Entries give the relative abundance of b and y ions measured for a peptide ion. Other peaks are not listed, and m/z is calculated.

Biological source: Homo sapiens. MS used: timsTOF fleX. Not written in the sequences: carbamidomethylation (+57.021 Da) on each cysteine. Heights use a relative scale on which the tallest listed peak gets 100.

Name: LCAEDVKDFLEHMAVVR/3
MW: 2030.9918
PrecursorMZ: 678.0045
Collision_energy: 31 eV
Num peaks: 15
274.122 32 b2+
356.700 100 y6++
444.293 49 y4+
575.333 40 y5+
589.229 40 b5+
596.289 42 b10++
660.811 7 b11++
672.858 43 y11++
722.392 47 y12++
729.340 34 b12++
879.946 51 y15++
931.419 55 b8+
954.519 23 y8+
1101.587 63 y9+
1344.709 45 y11+

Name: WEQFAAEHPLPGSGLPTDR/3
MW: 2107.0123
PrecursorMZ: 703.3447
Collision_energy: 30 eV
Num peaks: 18
316.129 100 b2+
444.188 31 b3+
488.246 41 y4+
555.301 76 y11++
591.256 60 b4+
623.831 39 y12++
662.293 7 b5+
723.870 64 y14++
725.841 41 b13++
745.384 46 y7+
759.389 29 y15++
802.405 54 y8+
832.923 85 y16++
862.373 38 b7+
896.952 61 y17++
899.458 77 y9+
961.474 44 y18++
1109.595 40 y11+

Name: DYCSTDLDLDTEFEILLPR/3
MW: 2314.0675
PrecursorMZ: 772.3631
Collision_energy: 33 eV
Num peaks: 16
272.172 66 y2+
279.098 10 b2+
385.256 46 y3+
439.128 81 b3+
444.271 51 y7++
498.340 45 y4+
526.160 100 b4+
559.316 70 y9++
611.424 70 y5+
627.208 48 b5+
740.466 67 y6+
742.235 20 b6+
887.535 61 y7+
970.346 54 b8+
1083.430 59 b9+
1198.457 37 b10+

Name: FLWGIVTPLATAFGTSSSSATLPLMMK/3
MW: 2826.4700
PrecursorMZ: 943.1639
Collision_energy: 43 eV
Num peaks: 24
278.153 87 y2+
409.194 46 y3+
504.261 72 b4+
617.345 62 b5+
619.331 100 y5+
716.413 38 b6+
732.415 39 y6+
817.461 79 b7+
833.462 49 y7+
904.499 82 y8+
991.531 45 y9+
1006.016 65 y20++
1027.598 25 b9+
1056.539 71 y21++
1078.563 9 y10+
1098.635 45 b10+
1106.074 64 y22++
1165.596 39 y11+
1199.682 66 b11+
1252.628 35 y12+
1284.166 47 y25++
1353.675 38 y13+
1410.697 47 y14+
1557.765 37 y15+

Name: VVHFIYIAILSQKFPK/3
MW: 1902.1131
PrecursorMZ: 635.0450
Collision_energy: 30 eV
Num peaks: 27
336.203 61 b3+
367.713 61 y6++
391.234 7 y3+
424.255 67 y7++
472.274 45 b8++
480.797 59 y8++
483.271 43 b4+
519.329 55 y4+
528.816 35 b9++
572.858 50 y10++
596.355 83 b5+
628.874 46 b11++
647.388 38 y5+
734.420 7 y6+
756.951 91 b13++
759.419 71 b6+
784.466 83 y13++
830.485 43 b14++
847.504 38 y7+
852.995 91 y14++
872.503 16 b7+
902.530 71 y15++
943.540 48 b8+
960.588 100 y8+
1031.625 39 y9+
1056.624 45 b9+
1169.708 16 b10+

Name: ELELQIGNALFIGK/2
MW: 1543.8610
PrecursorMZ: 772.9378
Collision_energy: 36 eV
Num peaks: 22
204.134 20 y2+
243.134 21 b2+
317.218 34 y3+
372.177 11 b3+
464.287 22 y4+
485.261 25 b4+
577.371 23 y5+
613.319 41 b5+
648.408 31 y6+
726.403 24 b6+
762.451 27 y7+
783.425 26 b7+
819.472 100 y8+
897.468 20 b8+
932.556 44 y9+
968.505 8 b9+
1060.615 41 y10+
1081.589 24 b10+
1173.699 16 y11+
1228.657 5 b11+
1302.742 21 y12+
1341.741 15 b12+

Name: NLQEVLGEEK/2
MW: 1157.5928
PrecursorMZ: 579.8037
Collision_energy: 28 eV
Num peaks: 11
276.155 39 y2+
356.193 40 b3+
462.219 91 y4+
485.235 50 b4+
575.304 44 y5+
584.304 30 b5+
674.372 38 y6+
697.388 52 b6+
803.415 100 y7+
931.473 68 y8+
1044.557 32 y9+

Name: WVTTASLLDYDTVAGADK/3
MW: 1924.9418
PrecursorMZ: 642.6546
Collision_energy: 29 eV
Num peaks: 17
286.155 97 b2+
387.203 34 b3+
390.198 65 y4+
470.225 70 y9++
559.287 100 b5+
560.304 60 y6+
584.280 69 y11++
646.320 26 b6+
661.352 55 y7+
759.404 49 b7+
776.378 53 y8+
872.488 71 b8+
939.442 76 y9+
987.515 70 b9+
1054.469 69 y10+
1167.553 58 y11+
1265.605 42 b11+

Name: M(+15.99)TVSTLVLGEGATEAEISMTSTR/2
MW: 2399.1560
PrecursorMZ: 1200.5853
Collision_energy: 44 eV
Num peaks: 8
682.319 100 y6+
748.391 39 b7+
795.403 70 y7+
861.475 43 b8+
1124.525 48 y10+
1175.598 20 b12+
1296.610 47 y12+
1353.631 36 y13+

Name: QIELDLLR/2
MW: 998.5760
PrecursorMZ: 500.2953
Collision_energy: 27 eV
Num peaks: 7
371.193 46 b3+
401.287 81 y3+
484.277 65 b4+
516.314 65 y4+
629.398 100 y5+
758.441 97 y6+
871.525 73 y7+

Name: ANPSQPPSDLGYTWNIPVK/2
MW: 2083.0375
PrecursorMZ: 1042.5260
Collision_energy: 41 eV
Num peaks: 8
343.234 65 y3+
498.231 100 b5+
756.440 55 y6+
857.488 63 y7+
1190.657 29 y10+
1305.684 16 y11+
1586.821 87 y14+
1628.734 48 b15+

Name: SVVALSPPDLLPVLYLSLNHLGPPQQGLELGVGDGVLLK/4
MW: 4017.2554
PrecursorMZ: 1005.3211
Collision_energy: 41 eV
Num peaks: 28
286.176 51 b3+
357.213 53 b4+
470.297 49 b5+
529.371 28 y5+
557.329 82 b6+
644.398 62 y6+
654.382 50 b7+
699.404 28 y14++
701.419 79 y7+
800.488 39 y8+
857.509 100 y9+
860.486 42 y17++
888.996 49 y18++
970.593 43 y10+
1065.104 41 b20++
1092.630 16 b11+
1099.636 38 y11+
1121.646 35 b21++
1127.631 35 y22++
1150.157 48 b22++
1171.147 64 y23++
1189.683 42 b12+
1227.689 18 y24++
1269.741 42 y13+
1311.239 27 b25++
1397.800 36 y14+
1463.824 35 y28++
1525.858 35 y15+

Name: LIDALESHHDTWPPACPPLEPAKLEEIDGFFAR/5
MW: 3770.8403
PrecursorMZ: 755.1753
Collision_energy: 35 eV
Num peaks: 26
342.202 30 b3+
393.224 38 y3+
413.239 58 b4+
526.324 16 b5+
597.314 100 y5+
598.801 48 y10++
616.799 47 b11++
655.366 48 b6+
709.839 52 b12++
712.341 29 y6+
746.893 88 y13++
758.365 33 b13++
811.415 37 y14++
825.425 70 y7+
842.410 60 b15++
867.957 30 y15++
916.483 65 y16++
922.425 63 b16++
954.468 18 y8+
965.009 35 y17++
1080.543 30 y19++
1083.510 23 y9+
1129.070 38 y20++
1140.541 45 b20++
1196.595 20 y10+
1418.670 28 b12+

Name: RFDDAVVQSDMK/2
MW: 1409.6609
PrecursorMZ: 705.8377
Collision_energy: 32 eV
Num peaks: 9
278.153 69 y2+
480.212 96 y4+
534.231 71 b4+
605.268 55 b5+
707.339 89 y6+
803.405 67 b7+
931.463 100 b8+
1018.495 48 b9+
1133.522 55 b10+